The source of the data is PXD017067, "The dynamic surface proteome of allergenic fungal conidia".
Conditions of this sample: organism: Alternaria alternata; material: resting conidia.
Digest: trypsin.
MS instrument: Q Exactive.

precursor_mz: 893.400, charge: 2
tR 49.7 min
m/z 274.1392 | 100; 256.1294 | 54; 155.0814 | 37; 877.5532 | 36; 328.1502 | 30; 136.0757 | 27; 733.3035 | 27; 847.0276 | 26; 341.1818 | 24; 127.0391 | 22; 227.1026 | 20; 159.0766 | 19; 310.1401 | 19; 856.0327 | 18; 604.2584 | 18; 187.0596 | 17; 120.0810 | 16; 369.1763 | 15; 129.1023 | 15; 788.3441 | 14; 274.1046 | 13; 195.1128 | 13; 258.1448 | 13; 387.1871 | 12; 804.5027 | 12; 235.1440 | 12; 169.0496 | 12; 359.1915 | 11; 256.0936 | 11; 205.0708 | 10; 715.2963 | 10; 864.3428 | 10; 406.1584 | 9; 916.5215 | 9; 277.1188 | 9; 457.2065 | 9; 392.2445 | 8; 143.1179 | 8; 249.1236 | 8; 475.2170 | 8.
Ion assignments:
* 274.1392 = y3
* 274.1046 = b3
* 387.1871 = b4
* 159.0766 = y2-18
* 256.1294 = y3-18
* 256.0936 = b3-18
* 369.1763 = b4-18
* 359.1915 = a4
* 258.1448 = internal SGI
* 310.1401 = internal PET-18
* 328.1502 = internal PET
* 406.1584 = internal FEE
* 475.2170 = internal PETF
* 604.2584 = internal PETFE
* 733.3035 = internal PETFEE
* 120.0810 = Imm-F
* 136.0757 = Imm-Y
Likeliest peptide: ESGIYVPETFEEMPGT [60%]; another sequence or form [40%]